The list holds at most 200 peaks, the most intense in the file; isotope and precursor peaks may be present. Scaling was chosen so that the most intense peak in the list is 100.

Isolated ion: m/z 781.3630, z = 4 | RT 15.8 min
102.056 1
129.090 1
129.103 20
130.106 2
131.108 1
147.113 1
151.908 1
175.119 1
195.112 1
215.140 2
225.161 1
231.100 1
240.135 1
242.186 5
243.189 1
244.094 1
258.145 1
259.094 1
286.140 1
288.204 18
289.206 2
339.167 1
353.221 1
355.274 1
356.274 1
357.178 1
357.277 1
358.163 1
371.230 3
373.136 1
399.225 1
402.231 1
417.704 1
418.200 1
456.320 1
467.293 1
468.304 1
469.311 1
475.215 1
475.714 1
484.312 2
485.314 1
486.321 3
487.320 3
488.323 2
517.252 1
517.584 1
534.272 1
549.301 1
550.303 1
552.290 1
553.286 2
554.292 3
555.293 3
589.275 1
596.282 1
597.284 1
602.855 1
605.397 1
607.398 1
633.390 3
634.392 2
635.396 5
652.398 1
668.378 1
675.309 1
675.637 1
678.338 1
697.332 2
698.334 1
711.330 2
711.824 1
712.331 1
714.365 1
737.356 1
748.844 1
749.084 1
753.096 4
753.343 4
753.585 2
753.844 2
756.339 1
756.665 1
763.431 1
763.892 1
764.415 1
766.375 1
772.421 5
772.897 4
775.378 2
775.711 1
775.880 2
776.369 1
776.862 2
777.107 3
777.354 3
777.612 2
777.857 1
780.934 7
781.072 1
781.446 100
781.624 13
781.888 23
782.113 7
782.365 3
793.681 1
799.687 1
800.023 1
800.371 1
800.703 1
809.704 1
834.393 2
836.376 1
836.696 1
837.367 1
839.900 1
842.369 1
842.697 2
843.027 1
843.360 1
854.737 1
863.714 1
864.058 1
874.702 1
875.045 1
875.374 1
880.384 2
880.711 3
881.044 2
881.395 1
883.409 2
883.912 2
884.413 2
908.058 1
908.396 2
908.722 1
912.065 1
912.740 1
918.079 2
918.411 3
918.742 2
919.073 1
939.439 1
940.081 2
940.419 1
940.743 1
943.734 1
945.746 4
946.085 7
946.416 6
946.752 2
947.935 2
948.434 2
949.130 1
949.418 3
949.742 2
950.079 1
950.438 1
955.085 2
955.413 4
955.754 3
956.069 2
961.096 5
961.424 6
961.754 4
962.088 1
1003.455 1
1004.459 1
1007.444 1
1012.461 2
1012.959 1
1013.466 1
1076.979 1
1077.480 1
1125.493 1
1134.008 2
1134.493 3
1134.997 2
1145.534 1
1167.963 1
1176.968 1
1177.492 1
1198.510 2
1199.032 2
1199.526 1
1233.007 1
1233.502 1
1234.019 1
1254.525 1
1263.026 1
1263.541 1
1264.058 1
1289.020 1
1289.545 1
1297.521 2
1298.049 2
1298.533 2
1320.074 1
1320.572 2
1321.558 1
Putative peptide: LKELNEENEEESEKTENKDHYMDLR, confident, 99%
Modifications: none
Elemental formula: C129H204N36O52S
Precursor error: +2.7 ppm
Bonds covered: 21 of 24
Observed mass: 3121.423 Da
Ions assigned: 102.056 -> imm. E; 175.119 -> y1+; 225.161 -> b2-NH3+; 231.100 -> internal TE; 240.135 -> internal KE-H2O; 242.186 -> b2+; 243.189 -> b2+ isotope; 244.094 -> internal NE; 258.145 -> internal KE; 259.094 -> internal EE; 288.204 -> y2+; 289.206 -> y2+ isotope; 339.167 -> internal ELN-H2O; 353.221 -> b3-H2O+; 357.178 -> internal ELN; 371.230 -> b3+; 373.136 -> internal NEE; 417.704 -> y6++; 456.320 -> a4+; 467.293 -> b4-NH3+; 475.215 -> y7++; 475.714 -> y7++ isotope; 484.312 -> b4+; 517.252 -> y12+++; 517.584 -> y12+++ isotope; 534.272 -> y4+; 589.275 -> y14+++; 596.282 -> y9++; 675.309 -> y16+++; 675.637 -> y16+++ isotope; 697.332 -> y5+; 698.334 -> y5+ isotope; 711.330 -> y11++; 753.096 -> y24++++; 753.343 -> y24++++ isotope; 756.339 -> y18+++; 766.375 -> y12-H2O++; 775.378 -> y12++; 775.880 -> y12++ isotope; 776.862 -> p-H2O++++; 777.107 -> p-NH3++++; 777.354 -> p-NH3++++ isotope; 777.612 -> p-NH3++++ 2nd isotope; 777.857 -> p-NH3++++ 3rd isotope; 834.393 -> y6+; 839.900 -> y13++; 842.369 -> y20+++; 842.697 -> y20+++ isotope; 843.027 -> y20+++ 2nd isotope; 843.360 -> y20+++ 3rd isotope; 863.714 -> b21+++; 880.384 -> y21+++; 880.711 -> y21+++ isotope; 881.044 -> y21+++ 2nd isotope; 883.409 -> y14++; 883.912 -> y14++ isotope; 884.413 -> y14++ 2nd isotope; 918.079 -> y22+++; 918.411 -> y22+++ isotope; 918.742 -> y22+++ 2nd isotope; 919.073 -> y22+++ 3rd isotope; 939.439 -> y15-NH3++; 945.746 -> b23+++; 946.085 -> b23+++ isotope; 946.416 -> b23+++ 2nd isotope; 946.752 -> b23+++ 3rd isotope; 947.935 -> y15++; 948.434 -> y15++ isotope; 949.418 -> y7+; 961.096 -> y23+++; 961.424 -> y23+++ isotope; 961.754 -> y23+++ 2nd isotope; 962.088 -> y23+++ 3rd isotope; 1003.455 -> y16-H2O++; 1012.461 -> y16++; 1012.959 -> y16++ isotope; 1013.466 -> y16++ 2nd isotope; 1076.979 -> y17++; 1077.480 -> y17++ isotope; 1125.493 -> y18-NH3++; 1134.008 -> y18++; 1198.510 -> y19++; 1254.525 -> y20-NH3++; 1263.026 -> y20++; 1320.074 -> y21++; 1320.572 -> y21++ isotope

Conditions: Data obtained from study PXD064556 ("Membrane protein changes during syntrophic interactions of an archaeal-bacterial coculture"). Species in the dataset: Nitratidesulfovibrio vulgaris str. Hildenborough and Methanococcus maripaludis S2. The sample: treatment: monoculture; material: whole cells; medium: CCMA medium, anaerobic, 37 °C; time: stationary phase. The sample was digested using trypsin. These are HCD spectra acquired on Orbitrap Exploris 480.